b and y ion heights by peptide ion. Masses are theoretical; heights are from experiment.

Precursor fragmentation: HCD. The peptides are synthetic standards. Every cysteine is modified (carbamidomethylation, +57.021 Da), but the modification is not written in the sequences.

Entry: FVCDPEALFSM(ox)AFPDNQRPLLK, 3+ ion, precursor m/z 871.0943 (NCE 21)
[247.144] 555 b2
[407.175] 222 b3
[522.202] 296 b4
[540.812] 74 y9++
[840.432] 111 y14++
[896.974] 111 y15++
[932.493] 74 y16++
[1045.541] 888 y18++
[1080.616] 37 y9
[1103.054] 407 y19++
[1183.069] 999 y20++
[1233.085] 37 b21++

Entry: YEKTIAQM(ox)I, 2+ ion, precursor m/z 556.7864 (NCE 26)
[132.102] 160 y1
[279.137] 999 y2
[293.113] 500 b2
[407.196] 190 y3
[417.721] 400 b7++
[421.208] 110 b3
[478.233] 310 y4
[491.239] 649 b8++
[522.256] 160 b4
[591.317] 60 y5
[635.340] 300 b5
[692.365] 70 y6
[706.377] 260 b6
[820.460] 729 y7
[834.436] 689 b7
[949.502] 120 y8
[981.471] 300 b8

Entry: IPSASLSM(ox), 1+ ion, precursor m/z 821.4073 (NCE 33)
[166.053] 269 y1
[211.144] 311 b2
[253.085] 806 y2
[298.176] 279 b3
[366.169] 172 y3
[369.213] 354 b4
[453.201] 172 y4
[456.245] 999 b5
[524.238] 86 y5
[569.329] 322 b6
[656.361] 204 b7
[708.323] 687 y7

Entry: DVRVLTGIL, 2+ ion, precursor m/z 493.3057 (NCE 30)
[132.102] 500 y1
[245.186] 100 y2
[371.216] 60 b7++
[470.272] 30 b4
[583.356] 90 b5
[684.404] 80 b6
[741.425] 999 b7
[771.509] 20 y7
[854.509] 549 b8

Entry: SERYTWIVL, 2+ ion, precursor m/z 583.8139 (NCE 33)
[132.102] 130 y1
[231.170] 320 y2
[373.183] 30 b3
[412.190] 110 b6++
[468.732] 20 b7++
[536.246] 10 b4
[637.294] 130 b5
[823.373] 919 b6
[936.457] 999 b7
[1035.526] 180 b8

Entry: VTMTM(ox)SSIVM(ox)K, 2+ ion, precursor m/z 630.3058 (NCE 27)
[147.113] 200 y1
[201.123] 579 b2
[294.148] 390 y2
[332.164] 40 b3
[393.217] 320 y3
[414.204] 40 y7++
[433.212] 90 b4
[464.728] 460 y8++
[506.301] 140 y4
[530.248] 769 y9++
[580.247] 50 b5
[580.772] 400 y10++
[593.333] 180 y5
[667.279] 50 b6
[680.365] 599 y6
[754.311] 20 b7
[827.400] 599 y7
[867.395] 70 b8
[928.448] 999 y8
[966.463] 40 b9
[1059.488] 739 y9
[1113.499] 30 b10
[1160.536] 180 y10

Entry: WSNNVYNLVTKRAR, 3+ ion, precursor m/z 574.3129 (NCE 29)
[175.119] 50 y1
[274.119] 100 b2
[316.204] 20 y5++
[365.738] 20 y6++
[388.162] 10 b3
[422.280] 30 y7++
[479.301] 120 y8++
[502.204] 10 b4
[560.833] 769 y9++
[601.273] 10 b5
[610.367] 240 y10++
[631.400] 10 y5
[667.389] 310 y11++
[724.410] 699 y12++
[767.926] 999 y13++
[773.910] 50 b13++

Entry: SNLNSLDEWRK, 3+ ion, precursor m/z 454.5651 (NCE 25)
[147.113] 20 y1
[202.082] 410 b2
[245.150] 20 y3++
[303.214] 20 y2
[309.672] 40 y4++
[315.166] 70 b3
[423.727] 90 y6++
[467.243] 609 y7++
[489.293] 70 y3
[524.265] 669 y8++
[580.807] 999 y9++
[618.336] 90 y4
[629.325] 290 b6
[637.828] 190 y10++
[733.363] 200 y5
[846.447] 60 y6
[933.479] 80 y7
[1047.522] 30 y8

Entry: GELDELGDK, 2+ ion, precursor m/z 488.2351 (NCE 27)
[147.113] 40 y1
[187.071] 549 b2
[262.140] 40 y2
[300.155] 60 b3
[319.161] 180 y3
[395.203] 170 y7++
[415.182] 30 b4
[432.245] 140 y4
[561.288] 200 y5
[676.315] 719 y6
[789.399] 999 y7

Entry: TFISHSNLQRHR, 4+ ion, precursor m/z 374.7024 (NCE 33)
[175.119] 629 y1
[249.123] 50 b2
[312.178] 110 y2
[349.857] 310 y8+++
[378.867] 220 y9+++
[412.236] 80 y6++
[416.562] 30 y10+++
[455.752] 669 y7++
[524.281] 330 y8++
[567.797] 999 y9++
[596.338] 20 y4
[624.339] 110 y10++
[910.497] 20 y7

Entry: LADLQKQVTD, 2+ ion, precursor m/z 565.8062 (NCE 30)
[134.045] 150 y1
[185.128] 769 b2
[235.092] 999 y2
[300.155] 909 b3
[334.161] 50 y3
[399.229] 140 b7++
[413.239] 120 b4
[416.232] 20 y7++
[448.764] 50 b8++
[462.219] 40 y4
[499.287] 220 b9++
[541.298] 170 b5
[590.314] 410 y5
[669.393] 120 b6
[718.373] 330 y6
[797.452] 460 b7
[831.457] 160 y7
[896.520] 509 b8
[946.484] 539 y8
[1017.521] 190 y9

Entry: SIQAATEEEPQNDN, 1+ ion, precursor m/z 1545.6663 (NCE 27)
[329.182] 30 b3
[362.131] 30 y3
[471.256] 60 b5
[572.304] 20 b6
[587.242] 999 y5
[701.346] 30 b7
[716.285] 80 y6
[830.389] 70 b8
[959.432] 90 b9
[1075.417] 20 y9

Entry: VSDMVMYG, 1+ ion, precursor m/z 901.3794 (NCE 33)
[187.108] 50 b2
[239.103] 160 y2
[302.135] 999 b3
[370.143] 60 y3
[433.175] 959 b4
[532.244] 220 b5
[663.284] 40 b6

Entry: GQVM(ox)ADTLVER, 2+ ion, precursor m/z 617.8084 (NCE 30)
[175.119] 100 y1
[186.087] 999 b2
[285.156] 310 b3
[304.162] 130 y2
[403.230] 120 y3
[432.191] 90 b4
[475.734] 170 y8++
[503.228] 30 b5
[516.314] 70 y4
[525.268] 380 y9++
[617.362] 509 y5
[732.389] 360 y6
[803.426] 879 y7
[950.461] 639 y8
[1049.530] 330 y9